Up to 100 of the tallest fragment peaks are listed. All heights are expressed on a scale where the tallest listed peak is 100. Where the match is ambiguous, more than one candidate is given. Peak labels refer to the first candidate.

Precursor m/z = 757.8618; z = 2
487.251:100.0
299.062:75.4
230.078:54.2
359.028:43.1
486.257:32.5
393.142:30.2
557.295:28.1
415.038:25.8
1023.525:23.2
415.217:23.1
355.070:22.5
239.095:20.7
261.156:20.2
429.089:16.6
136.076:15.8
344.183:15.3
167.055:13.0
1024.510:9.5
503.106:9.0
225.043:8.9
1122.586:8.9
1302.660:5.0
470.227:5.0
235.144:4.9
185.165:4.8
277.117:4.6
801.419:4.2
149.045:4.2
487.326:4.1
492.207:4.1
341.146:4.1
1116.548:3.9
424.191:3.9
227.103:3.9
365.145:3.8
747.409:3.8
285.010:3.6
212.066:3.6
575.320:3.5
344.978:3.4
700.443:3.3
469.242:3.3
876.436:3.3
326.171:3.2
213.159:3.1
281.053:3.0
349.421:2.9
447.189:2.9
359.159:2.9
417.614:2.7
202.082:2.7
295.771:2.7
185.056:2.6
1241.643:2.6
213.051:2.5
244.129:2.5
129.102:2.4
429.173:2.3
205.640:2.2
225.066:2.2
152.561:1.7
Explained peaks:
ion	m/z
y2 +NK	261.16
y4 +PE	487.25
y6 +FI	747.41
y8 +FE	1023.53
y9 +V	1122.59
b2 +DN	230.08
b3 +Y	393.14
b4 +V	492.21
y1-18	129.10
y2-17	244.13
y4-18	469.24
y4-17	470.23
b2-18	212.07
b2-17	213.05
a2	202.08
a3	365.15
internal-PEN	341.15
internal-FEF	424.19
Imm-Y	136.08
Peptide call: DNYVFEFIPENK
Estimated confidence: 99%
Calculated mass: 1513.7089 Da
Matched intensity: 40%
From protein: Motile sperm domain-containing protein 2-like (LOC113508904, A0A7E5X5J5)
Location: 224-235
Measured neutral mass: 1513.709 Da
Order not fixed by the main ion series: D1-N2, F5-E6, F7-I8, P9-E10, N11-K12

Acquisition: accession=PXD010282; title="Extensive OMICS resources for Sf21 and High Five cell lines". Species in the dataset: Spodoptera frugiperda and Trichoplusia ni. Experimental condition: strain: High Five; material: cells; extract: tryptic peptides, high pH reversed-phase prefractionated; method: MaxQuant Andromeda peak list, HCD FTMS. The peptides result from digestion with trypsin. Peaks come from MaxQuant's processed lists, in which most multiply charged fragments are given as 1+.